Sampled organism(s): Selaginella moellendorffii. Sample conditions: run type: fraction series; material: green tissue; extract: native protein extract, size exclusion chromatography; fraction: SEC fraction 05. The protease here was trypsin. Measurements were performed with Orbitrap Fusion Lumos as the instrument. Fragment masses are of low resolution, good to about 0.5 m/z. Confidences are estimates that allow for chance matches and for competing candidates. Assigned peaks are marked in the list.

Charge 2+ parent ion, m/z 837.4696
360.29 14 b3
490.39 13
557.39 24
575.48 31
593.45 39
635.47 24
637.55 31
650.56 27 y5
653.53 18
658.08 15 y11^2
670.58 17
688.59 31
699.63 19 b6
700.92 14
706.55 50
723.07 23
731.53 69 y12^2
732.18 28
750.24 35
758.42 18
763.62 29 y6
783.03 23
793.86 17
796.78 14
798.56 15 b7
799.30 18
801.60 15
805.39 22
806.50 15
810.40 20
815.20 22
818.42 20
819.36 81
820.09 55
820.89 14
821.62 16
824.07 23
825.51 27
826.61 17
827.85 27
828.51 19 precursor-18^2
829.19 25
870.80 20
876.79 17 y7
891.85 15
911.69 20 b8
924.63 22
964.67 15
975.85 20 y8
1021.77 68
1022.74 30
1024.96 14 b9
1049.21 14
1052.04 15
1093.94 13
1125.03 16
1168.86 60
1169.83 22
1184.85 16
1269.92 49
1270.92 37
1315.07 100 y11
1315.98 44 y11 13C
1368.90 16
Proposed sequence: VIM[Oxidation]PLEVLLTNYPR
Reliability: 90%
Mods: oxidation on M3
Monoisotopic mass: 1672.9222 Da
Share of listed intensity explained: 25%
Backbone bonds with an ion: 6 of 13
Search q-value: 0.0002
Neutral mass: 1672.925 Da